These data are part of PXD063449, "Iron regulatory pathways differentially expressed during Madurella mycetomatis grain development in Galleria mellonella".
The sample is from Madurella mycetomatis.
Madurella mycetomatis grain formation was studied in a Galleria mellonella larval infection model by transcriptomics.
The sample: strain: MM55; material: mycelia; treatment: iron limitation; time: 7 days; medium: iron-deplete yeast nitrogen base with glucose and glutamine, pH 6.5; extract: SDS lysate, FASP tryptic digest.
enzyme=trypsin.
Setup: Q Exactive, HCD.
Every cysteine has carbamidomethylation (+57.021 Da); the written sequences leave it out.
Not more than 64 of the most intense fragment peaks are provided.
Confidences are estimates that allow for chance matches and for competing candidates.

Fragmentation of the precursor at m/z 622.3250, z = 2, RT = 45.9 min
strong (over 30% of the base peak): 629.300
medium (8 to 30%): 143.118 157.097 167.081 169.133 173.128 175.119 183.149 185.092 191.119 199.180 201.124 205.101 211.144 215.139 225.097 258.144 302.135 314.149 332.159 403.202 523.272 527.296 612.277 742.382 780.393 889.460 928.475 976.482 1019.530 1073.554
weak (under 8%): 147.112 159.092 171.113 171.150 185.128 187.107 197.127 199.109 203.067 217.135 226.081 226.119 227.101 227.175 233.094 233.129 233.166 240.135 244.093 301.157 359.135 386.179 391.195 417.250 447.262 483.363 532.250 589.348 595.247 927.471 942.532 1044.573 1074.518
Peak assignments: a2 (143.118), b2 (171.113), y1 (175.119), PSF-H2O internal (314.149), PSF internal (332.159), y3-NH3 (386.179), y3 (403.202), y4 (532.250), y5-NH3 (612.277), y5 (629.300), y6 (742.382), y7 (889.460), y8 (976.482), y9 (1073.554)
Peptide call: GIPSFIPENNR (very strong, 99%)
Molecular formula: C55H86N16O17; Calculated mass: 1242.6357 Da; Bonds covered: 8 of 10; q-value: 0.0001; Species: Madurella mycetomatis; Neutral mass: 1242.635 Da; Residues the ladder does not order: G1-I2